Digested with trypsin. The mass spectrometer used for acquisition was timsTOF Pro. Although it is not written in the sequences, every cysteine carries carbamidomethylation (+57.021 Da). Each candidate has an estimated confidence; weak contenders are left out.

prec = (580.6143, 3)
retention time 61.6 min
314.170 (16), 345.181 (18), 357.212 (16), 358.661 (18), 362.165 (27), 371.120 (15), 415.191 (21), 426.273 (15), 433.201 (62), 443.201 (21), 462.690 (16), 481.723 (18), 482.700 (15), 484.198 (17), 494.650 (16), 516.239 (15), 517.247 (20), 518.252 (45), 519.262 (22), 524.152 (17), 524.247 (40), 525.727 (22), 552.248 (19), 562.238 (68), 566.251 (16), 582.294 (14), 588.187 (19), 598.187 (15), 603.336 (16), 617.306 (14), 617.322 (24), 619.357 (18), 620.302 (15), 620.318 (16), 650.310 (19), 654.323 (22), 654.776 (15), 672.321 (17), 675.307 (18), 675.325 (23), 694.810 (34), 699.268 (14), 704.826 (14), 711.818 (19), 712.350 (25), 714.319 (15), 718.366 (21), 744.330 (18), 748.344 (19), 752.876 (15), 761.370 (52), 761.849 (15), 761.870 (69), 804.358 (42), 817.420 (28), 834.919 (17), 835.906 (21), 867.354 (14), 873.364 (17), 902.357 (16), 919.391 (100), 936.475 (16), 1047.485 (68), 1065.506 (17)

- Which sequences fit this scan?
  1) AFVDFLKDEIEEER (prob. 99%)

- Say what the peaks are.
  357.212 LKD internal; 362.165 FVD internal; 415.191 b4-H2O; 433.201 b4; 524.247 y8^2; 562.238 y4; 654.323 b11^2; 675.325 y5; 761.370 y12^2; 761.870 y12^2+i; 804.358 y6; 902.357 y7-NH3; 919.391 y7; 936.475 b8; 1047.485 y8; 1065.506 b9

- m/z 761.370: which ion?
  The peak at m/z 761.370 comes from y12^2, that is, the last 12 residues (VDFLKDEIEEER), charge 2+.

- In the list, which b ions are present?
  b4, b8, b9 and b11.

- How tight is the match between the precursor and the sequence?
  The calculated m/z is 580.6211, so the error is -11.7 ppm.

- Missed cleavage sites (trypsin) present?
  Cleavage was missed after K7, for a total of 1.